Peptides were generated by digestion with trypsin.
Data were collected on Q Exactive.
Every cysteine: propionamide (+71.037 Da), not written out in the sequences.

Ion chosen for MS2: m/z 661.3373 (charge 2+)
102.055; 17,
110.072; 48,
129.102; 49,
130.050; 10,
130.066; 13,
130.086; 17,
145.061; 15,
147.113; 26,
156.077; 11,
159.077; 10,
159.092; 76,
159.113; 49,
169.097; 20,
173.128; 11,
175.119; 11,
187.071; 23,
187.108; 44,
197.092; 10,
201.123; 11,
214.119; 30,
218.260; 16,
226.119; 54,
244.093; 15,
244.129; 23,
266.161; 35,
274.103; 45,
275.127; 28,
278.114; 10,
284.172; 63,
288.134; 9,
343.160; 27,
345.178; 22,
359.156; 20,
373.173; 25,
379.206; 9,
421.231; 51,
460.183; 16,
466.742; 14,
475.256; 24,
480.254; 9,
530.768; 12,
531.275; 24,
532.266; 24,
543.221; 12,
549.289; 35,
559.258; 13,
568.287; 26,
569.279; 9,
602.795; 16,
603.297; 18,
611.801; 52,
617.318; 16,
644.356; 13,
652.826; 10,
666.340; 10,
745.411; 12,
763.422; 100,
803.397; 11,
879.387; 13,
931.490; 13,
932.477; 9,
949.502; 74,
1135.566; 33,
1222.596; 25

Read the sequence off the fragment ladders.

The neutral mass of the precursor (m/z 661.3373, 2+) is 1320.660 Da.

The y series is read from the C-terminus and starts from water plus a proton (19.018):
y1 147.113: +128.095 = K
y2 284.172: +137.059 = H
y3 421.231: +137.059 = H
y4 549.289: +128.058 = Q
y6 763.422: +214.133 = a gap, perhaps L/I + T
y7 949.502: +186.080 = W
y ion 1135.566: +186.064 = a gap, perhaps W, or A + D, or E + G
y ion 1222.596: +87.030 = S
From the final y ion to the full peptide (MH+): 99.07 = V

The b series is read from the N-terminus and starts from a proton (1.007):
b2 187.108: +186.101 = a gap, perhaps S + V
b3 244.129: +57.021 = G
b4 373.173: +129.044 = E
b5 559.258: +186.085 = W

From these steps alone: VSGEW<gap 214.133>QHHK.

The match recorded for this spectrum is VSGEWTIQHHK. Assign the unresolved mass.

TI weighs 214.132, for the gap of 214.133.
Whole peptide: calculated 1320.657 Da, measured 1320.660.

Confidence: 0.99
What each peak is: 763.42 is y6 | 159.09 is immonium W | 949.50 is y7 | 284.17 is y2 | 226.12 is b3-H2O | 611.80 is y10^2 | 421.23 is y3 | 159.11 is a2 | 129.10 is y1-H2O | 110.07 is immonium H | 274.10 is int(SGE) | 187.11 is b2 | 266.16 is y2-H2O | 549.29 is y4 | 1135.57 is y9 | 275.13 is int(HH) | 568.29 is y9^2 | 147.11 is y1 | 373.17 is b4 | 1222.60 is y10 | 475.26 is y7^2 | 532.27 is y4-NH3 | 244.13 is b3 | 187.07 is int(GE) | 345.18 is a4 | 169.10 is b2-H2O | 603.30 is y10-H2O^2+i | 102.06 is immonium E | 130.09 is y1-NH3 | 602.80 is y10-H2O^2 | 460.18 is int(SGEW) | 145.06 is int(SG) | 466.74 is y7-NH3^2 | 931.49 is y7-H2O | 559.26 is b5 | 745.41 is y6-H2O | 530.77 is y8-H2O^2 | 652.83 is p-NH3^2 | 159.08 is int(GE-CO) | 932.48 is y7-NH3 | 480.25 is int(TIQH) | 288.13 is int(WT)